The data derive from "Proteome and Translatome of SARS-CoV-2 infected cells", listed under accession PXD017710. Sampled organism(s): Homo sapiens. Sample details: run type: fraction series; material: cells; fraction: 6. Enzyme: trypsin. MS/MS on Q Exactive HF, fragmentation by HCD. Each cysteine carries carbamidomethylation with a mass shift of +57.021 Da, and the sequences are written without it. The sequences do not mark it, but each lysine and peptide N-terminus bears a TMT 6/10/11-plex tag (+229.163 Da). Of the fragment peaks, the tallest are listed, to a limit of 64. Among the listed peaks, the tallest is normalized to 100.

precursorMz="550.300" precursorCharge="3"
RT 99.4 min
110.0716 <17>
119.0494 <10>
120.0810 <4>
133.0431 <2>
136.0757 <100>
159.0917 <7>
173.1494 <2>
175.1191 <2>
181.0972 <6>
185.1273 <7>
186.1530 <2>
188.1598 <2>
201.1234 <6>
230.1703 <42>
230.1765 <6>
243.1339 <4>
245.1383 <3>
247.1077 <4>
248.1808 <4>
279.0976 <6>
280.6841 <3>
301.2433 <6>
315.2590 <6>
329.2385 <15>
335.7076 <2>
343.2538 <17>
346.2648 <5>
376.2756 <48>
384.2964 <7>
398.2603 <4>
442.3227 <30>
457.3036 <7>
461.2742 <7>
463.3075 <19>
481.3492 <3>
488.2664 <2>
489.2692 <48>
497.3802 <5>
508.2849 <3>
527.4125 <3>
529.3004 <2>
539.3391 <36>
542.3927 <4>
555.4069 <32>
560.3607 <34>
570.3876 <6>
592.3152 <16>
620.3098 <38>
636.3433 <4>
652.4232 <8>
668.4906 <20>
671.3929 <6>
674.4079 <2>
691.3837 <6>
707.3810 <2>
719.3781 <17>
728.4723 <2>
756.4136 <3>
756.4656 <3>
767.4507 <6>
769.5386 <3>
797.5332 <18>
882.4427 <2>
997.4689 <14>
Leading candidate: VCMVYDLYK
Chance of being right: 99%
Lower-ranked matches: -
Matched intensity: 55%
Cleavages seen: 8 of 8
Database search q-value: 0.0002
Organism: Homo sapiens
Explained peaks: 133.0431 [Imm-C(cam)], 136.0757 [Imm-Y], 230.1703 [whole tag], 279.0976 [int(YD)], 301.2433 [a1], 329.2385 [b1], 376.2756 [y1], 461.2742 [a2], 489.2692 [b2], 539.3391 [y2], 592.3152 [a3], 620.3098 [b3], 652.4232 [y3], 691.3837 [a4], 719.3781 [b4], 767.4507 [y4], 882.4427 [b5], 997.4689 [b6]